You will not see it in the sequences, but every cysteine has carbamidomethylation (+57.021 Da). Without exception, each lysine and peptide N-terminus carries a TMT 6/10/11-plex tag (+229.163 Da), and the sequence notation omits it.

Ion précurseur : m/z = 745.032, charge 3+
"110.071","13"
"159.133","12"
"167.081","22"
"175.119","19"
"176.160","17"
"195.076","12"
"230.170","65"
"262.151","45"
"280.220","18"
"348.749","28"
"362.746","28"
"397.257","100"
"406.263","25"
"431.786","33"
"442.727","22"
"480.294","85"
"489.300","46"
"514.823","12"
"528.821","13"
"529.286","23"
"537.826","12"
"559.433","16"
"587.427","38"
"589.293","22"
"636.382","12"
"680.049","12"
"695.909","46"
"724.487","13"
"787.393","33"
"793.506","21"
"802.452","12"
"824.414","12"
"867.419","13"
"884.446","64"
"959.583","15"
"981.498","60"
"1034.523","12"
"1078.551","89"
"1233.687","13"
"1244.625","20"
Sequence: KHS[+79.9663]PS[+79.9663]PPPPTPTESR, high
Chemical formula: C86[13C]8H153N23[15N]2O33P2; Share of listed intensity explained: 60%; Cleavages seen: 9 of 14; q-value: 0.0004
Assignments: 175.119 [y1]; 262.151 [y2]; 589.293 [y5]; 787.393 [y7]; 884.446 [y8]; 442.727 [y8 2+]; 981.498 [y9]; 1078.551 [y10]; 587.427 [b1]; 724.487 [b2]; 362.746 [b2 2+]; 867.419 [y8-NH3]; 1244.625 [y12-H3PO4]; 793.506 [b3-H3PO4]; 397.257 [b3-H3PO4 2+]; 529.286 [b5-H3PO4 2+]; 559.433 [a1]; 110.071 [immonium H]; 230.170 [cleaved tag]

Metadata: Biological source: Homo sapiens. Experimental condition: strain: KKU-213; material: biliary tract cancer cells; extract: IMAC phosphopeptide enrichment. The protease used was trypsin. The peptides were measured on Q Exactive.